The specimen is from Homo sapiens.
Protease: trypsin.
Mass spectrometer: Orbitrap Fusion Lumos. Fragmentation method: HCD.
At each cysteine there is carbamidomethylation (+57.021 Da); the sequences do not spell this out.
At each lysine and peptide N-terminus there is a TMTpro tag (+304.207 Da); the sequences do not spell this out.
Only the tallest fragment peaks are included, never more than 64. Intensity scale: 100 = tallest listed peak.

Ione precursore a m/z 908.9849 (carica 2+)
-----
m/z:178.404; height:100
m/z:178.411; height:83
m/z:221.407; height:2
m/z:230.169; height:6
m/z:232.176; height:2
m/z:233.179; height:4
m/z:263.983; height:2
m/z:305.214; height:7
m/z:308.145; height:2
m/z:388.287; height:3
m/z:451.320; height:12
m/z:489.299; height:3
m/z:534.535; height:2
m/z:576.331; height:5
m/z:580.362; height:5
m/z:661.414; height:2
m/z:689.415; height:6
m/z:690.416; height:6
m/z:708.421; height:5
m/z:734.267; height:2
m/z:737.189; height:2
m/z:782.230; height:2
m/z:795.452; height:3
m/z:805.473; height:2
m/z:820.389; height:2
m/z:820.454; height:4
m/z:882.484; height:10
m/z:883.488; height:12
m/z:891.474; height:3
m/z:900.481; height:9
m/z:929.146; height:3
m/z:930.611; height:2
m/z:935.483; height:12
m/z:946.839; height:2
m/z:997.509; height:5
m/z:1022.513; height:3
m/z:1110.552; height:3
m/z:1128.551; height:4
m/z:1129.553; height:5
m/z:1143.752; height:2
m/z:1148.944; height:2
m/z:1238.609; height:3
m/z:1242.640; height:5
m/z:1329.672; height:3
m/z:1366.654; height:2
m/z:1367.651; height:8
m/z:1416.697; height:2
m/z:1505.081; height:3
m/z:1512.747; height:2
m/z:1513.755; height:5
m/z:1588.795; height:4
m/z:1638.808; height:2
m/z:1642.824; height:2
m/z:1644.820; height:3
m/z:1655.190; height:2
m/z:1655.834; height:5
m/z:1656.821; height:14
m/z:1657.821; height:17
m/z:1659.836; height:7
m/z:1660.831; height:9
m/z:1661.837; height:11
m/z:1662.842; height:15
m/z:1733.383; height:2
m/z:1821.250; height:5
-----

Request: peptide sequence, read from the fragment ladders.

For precursor m/z 908.9849 and charge 2+: neutral mass 1815.955 Da.

For the y series, read from the C-terminus and start from water plus a proton (19.018):
y1 451.320: +432.302 = K(+304.21)
y2 580.362: +129.042 = E
y3 708.421: +128.059 = Q
y4 795.452: +87.031 = S
y5 882.484: +87.032 = S
y6 997.509: +115.025 = D
y7 1128.551: +131.042 = M
MH+ exceeds the last y ion by 688.41, corresponding to a gap that this step does not resolve

b ions, from the N-terminus, starting at a proton (1.007):
b2 489.299: +488.292 = a gap that could be P + S, after taking off the terminal +304.21
b3 576.331: +87.032 = S
b4 689.415: +113.084 = L/I
b5 820.454: +131.039 = M
b6 935.483: +115.029 = D
b7 1022.513: +87.030 = S
b? 1366.654: +344.141 = a gap that this step does not resolve
From the last b ion to the whole peptide (MH+ - H2O): 432.30 = K(+304.21)

The steps fix [488.292]SLMDSSQEK, where a mass stands for residues that they leave open. L is written for L/I.

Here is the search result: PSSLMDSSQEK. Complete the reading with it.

488.292 Da is (tmtpro)-PS, whose residues add up to 488.292.
The peptide's calculated mass is 1815.953 Da.

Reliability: 99%
Fragment ions:
y1	451.320
y2	580.362
y3	708.421
y4	795.452
y5	882.484
y6	997.509
y7	1128.551
b2	489.299
b3	576.331
b4	689.415
b5	820.454
b6	935.483
b7	1022.513
b10	1366.654
y3-H2O	690.416
intact tag	305.214
y7 isotope	1129.553